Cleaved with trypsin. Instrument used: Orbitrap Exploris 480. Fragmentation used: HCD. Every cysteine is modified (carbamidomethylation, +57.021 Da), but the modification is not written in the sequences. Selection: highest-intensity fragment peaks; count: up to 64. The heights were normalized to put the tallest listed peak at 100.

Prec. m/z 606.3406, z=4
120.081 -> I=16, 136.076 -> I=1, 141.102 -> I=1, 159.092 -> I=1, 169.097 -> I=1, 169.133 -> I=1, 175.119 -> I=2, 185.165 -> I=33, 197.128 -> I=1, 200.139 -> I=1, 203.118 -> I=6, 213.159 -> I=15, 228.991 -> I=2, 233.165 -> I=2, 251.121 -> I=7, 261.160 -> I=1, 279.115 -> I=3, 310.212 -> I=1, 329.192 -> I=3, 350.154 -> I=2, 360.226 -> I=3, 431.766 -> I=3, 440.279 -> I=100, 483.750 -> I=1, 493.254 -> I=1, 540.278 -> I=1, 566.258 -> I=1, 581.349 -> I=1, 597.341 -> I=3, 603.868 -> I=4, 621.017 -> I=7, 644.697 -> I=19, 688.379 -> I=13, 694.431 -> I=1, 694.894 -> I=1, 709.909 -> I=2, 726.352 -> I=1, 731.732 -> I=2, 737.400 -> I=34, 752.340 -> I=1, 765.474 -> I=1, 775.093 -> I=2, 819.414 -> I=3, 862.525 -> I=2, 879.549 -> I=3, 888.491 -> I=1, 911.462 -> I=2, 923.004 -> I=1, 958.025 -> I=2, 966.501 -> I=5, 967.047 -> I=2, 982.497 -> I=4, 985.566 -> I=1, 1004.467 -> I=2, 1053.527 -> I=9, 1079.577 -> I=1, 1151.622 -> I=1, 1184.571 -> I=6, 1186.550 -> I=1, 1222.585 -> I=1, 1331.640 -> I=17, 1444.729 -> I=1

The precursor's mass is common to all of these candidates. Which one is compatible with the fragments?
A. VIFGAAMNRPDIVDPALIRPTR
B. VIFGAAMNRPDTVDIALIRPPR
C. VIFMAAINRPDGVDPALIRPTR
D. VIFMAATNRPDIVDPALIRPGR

D = VIFMAATNRPDIVDPALIRPGR. Totals of matched b and y ions: 6 for A, 6 for B, 9 for C and 14 for D.

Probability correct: 0.99
Assigned peaks: y1 175.119, y3 329.192, y8 879.549, y8²⁺ 440.279, y11²⁺ 603.868, y13²⁺ 709.909, y16³⁺ 597.341, y17³⁺ 621.017, y18³⁺ 644.697, y19³⁺ 688.379, y20³⁺ 737.400, y21³⁺ 775.093, b2 213.159, b3 360.226, y5-NH3 581.349, y6-NH3 694.431, y7-NH3 765.474, y8-NH3 862.525, y8-NH3²⁺ 431.766, y18-NH3²⁺ 958.025, a2 185.165, PA-CO internal 141.102, PA internal 169.097, IF-CO internal 233.165, FM-CO internal 251.121, IF internal 261.160, FM internal 279.115, FMA internal 350.154, Imm-F 120.081